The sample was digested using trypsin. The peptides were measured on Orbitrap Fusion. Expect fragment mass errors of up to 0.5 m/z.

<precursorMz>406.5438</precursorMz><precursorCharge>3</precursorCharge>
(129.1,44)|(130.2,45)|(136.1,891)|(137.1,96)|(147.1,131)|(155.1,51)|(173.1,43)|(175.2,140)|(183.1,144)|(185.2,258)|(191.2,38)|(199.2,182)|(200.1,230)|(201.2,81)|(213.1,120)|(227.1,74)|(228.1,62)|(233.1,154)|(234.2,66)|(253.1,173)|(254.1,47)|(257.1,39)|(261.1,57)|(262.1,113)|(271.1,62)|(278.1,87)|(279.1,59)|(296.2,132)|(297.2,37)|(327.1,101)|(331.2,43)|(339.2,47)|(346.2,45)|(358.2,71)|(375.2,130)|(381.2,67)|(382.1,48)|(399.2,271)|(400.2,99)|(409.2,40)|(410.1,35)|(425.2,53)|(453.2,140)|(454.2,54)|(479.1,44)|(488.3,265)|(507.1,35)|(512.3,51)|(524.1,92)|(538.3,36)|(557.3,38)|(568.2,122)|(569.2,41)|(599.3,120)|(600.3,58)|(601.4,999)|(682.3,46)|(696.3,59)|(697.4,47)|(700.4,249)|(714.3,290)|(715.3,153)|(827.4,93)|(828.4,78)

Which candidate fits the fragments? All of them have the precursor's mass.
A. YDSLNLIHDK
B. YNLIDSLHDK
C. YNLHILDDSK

B - YNLIDSLHDK. The matched b and y ions number 8 for A, 12 for B and 7 for C.

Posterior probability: 0.99
Explained peaks: imm Y at 136.1, y6 at 714.3, y3 at 399.2, y3^2+ at 200.1, y6 iso1 at 715.3, y1 at 147.1, y5 at 599.3, y2 at 262.1, y3 iso1 at 400.2, y7 at 827.4, b2 at 278.1, y3-18 at 381.2, y6-18 at 696.3, y5 iso1 at 600.3, b2-17 at 261.1, y4 at 512.3, y1-18 at 129.1